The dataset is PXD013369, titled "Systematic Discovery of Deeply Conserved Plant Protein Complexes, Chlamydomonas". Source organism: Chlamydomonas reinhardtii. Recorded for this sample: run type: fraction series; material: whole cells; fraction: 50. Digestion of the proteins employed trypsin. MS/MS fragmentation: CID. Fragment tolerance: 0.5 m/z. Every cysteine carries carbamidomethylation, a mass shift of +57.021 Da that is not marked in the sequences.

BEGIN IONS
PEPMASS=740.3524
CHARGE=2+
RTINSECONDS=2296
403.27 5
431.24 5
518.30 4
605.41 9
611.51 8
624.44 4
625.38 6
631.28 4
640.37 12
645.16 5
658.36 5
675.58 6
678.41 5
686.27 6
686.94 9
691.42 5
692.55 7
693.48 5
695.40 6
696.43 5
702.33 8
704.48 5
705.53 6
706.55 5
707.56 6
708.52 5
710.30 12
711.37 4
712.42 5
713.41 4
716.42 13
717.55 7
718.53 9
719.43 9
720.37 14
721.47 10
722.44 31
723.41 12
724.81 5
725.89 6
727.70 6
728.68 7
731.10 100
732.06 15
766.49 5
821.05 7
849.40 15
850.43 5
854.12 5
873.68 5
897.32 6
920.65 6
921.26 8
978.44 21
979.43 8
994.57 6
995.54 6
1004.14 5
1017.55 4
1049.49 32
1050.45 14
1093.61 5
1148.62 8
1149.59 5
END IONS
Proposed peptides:
1. LSMVAEEDSTELR: 99%
Elemental formula: C60H102N16O25S; Theoretical neutral mass: 1478.6923 Da; Error: -1.4 ppm; Matched intensity: 45%; Species: Chlamydomonas reinhardtii; Observed mass: 1478.690 Da; Order not shown by the fragments: L1-S2, T10-R13
Peak identities: a4 at 403.27; b4 at 431.24; y4 at 518.30; y5 at 605.41; b6 at 631.28; y11 2+ at 640.37; y6-H2O at 702.33; y6 at 720.37; precursor-H2O 2+ at 731.10; y7 at 849.40; y7 isotope at 850.43; y8 at 978.44; y8 isotope at 979.43; y9 at 1049.49; y9 isotope at 1050.45; y10 at 1148.62; y10 isotope at 1149.59